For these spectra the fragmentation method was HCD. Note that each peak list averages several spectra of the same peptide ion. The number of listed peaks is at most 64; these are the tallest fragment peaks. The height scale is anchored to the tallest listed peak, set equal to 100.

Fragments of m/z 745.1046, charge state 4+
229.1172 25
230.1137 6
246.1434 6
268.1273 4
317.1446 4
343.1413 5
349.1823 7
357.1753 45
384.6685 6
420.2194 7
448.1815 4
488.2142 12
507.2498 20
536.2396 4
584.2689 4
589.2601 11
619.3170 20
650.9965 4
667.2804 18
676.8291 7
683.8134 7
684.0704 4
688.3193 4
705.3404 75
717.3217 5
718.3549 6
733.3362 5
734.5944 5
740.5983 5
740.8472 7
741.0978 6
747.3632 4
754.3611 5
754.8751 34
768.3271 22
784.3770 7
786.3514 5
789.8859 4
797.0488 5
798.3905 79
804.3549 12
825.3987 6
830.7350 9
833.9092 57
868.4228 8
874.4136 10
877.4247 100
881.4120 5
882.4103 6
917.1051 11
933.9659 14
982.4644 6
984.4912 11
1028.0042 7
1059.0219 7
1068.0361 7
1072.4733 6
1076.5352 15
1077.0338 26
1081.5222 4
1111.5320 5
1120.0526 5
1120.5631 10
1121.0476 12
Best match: DIQMTQSPSTLSASVGDRVTITC[Carbamidomethyl]SASSR and a sodium ion in place of a proton (+21.982 Da), position not fixed by the fragments
Confidence in the match: confident, 99%
Ion assignments:
ion	m/z
y3	349.1823
y4	420.2194
y5	507.2498
y6	667.2804
y7	768.3271
y7^2	384.6685
y8	881.4120
y9	982.4644
y10	1081.5222
y11^2	619.3170
y12^2	676.8291
y13^2	705.3404
y14^2	754.8751
y15^2	798.3905
y16^2	833.9092
y17^2	877.4247
y18^2	933.9659
y19^2	984.4912
y20^2	1028.0042
y21^2	1076.5352
y22^2	1120.0526
y16-NH3^2	825.3987
y17-H2O^2	868.4228
y22-NH3^2	1111.5320
p-H2O^4	740.5983
p-NH3^4	740.8472
TQ internal	230.1137
TQS internal	317.1446
MTQS internal	448.1815
p-NH3^4 iso1	741.0978
y21^2 iso1	1077.0338
y22^2 iso1	1120.5631
y22^2 iso2	1121.0476